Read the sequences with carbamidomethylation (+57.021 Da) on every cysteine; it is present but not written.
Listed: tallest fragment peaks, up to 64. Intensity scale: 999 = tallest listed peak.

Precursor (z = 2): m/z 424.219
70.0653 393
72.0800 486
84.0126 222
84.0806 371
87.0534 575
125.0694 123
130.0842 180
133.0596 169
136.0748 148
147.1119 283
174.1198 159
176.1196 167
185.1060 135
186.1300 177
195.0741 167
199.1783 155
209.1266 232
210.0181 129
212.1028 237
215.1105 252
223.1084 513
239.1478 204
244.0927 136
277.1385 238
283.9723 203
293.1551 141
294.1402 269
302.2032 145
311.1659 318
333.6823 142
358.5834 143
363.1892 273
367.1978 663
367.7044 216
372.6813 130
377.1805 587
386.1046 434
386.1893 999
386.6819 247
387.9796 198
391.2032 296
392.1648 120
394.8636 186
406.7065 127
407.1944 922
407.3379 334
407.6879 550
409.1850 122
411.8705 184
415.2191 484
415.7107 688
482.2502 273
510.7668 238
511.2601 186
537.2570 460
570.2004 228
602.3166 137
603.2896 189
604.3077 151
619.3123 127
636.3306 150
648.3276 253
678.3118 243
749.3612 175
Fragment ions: 70.0653: immonium P; 72.0800: immonium V; 84.0806: immonium K-NH3; 87.0534: a2; 130.0842: y1-NH3; 147.1119: y1; 212.1028: b3; 244.0927: internal GEG; 293.1551: b4-H2O; 311.1659: b4; 367.1978: y7++; 415.2191: precursor-H2O++; 415.7107: precursor-NH3++; 537.2570: y5; 619.3123: y6-NH3; 636.3306: y6
Candidate: GGPVFGEGK
Assignment confidence: 0.50
Runners-up: NPVFNEK (0.05)
The evidence is split between these peptides.
Measured neutral mass: 846.423 Da

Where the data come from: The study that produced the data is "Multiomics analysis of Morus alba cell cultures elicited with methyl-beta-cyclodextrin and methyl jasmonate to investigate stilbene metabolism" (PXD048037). Sample origin: Morus alba. Sample details: material: suspension culture cells; extract: total protein, phenol extraction, tryptic digest; treatment: control (unelicited); time: 72 h. The sample was digested using trypsin. Setup: 6550 iFunnel Q-TOF LC/MS, CID.